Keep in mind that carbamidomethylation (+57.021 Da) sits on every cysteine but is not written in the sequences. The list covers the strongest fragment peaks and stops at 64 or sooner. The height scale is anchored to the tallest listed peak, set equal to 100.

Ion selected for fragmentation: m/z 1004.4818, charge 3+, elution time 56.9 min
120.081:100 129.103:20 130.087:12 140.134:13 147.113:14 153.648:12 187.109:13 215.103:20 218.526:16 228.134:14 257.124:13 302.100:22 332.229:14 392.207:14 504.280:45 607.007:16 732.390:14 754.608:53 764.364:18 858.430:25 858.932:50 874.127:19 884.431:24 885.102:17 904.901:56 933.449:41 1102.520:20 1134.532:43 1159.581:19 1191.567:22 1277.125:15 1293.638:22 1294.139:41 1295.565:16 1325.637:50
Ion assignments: {"immonium F": 120.08, "y1-H2O": 129.10, "y1-NH3": 130.09, "y1": 147.11, "a2": 187.11, "b2": 215.10, "y3": 332.23, "y5": 504.28, "y7": 732.39, "y21++": 1134.53, "y24++": 1277.13, "y12": 1293.64, "y25++": 1325.64}
Proposed sequence: VDFPTAIGM(ox)VVERDDGSTLMEIDGDKGK
Conf.: moderate
Not ruled out: VDFPTAIGMVVERDDGSTLM(ox)EIDGDKGK, very weak
Protein's organism: Homo sapiens
Neutral mass: 3010.424 Da

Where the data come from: Conditions of this sample: material: SDS-PAGE gel band of immunoprecipitate; treatment: immunoprecipitation with monoclonal antibody; extract: antibody pull-down, in-gel digest. Protein cleavage by trypsin. Dissociation method: HCD.